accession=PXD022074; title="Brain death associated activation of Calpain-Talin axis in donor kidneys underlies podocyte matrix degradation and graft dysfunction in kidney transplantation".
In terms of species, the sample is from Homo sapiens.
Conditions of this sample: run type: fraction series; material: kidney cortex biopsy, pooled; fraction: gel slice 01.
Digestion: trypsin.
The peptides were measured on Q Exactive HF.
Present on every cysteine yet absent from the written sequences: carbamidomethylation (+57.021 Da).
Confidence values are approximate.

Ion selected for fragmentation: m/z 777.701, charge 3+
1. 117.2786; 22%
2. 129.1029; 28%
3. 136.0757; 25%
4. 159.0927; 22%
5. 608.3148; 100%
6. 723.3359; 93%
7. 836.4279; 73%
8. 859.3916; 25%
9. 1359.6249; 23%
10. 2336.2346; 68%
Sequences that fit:
* SKSTGDPWLTDGSYLDGTGFAR [0.60]
Fragment assignments:
136.0757  Imm-Y
159.0927  Imm-W
608.3148  y6
723.3359  y7
836.4279  y8
859.3916  b8
1359.6249  y13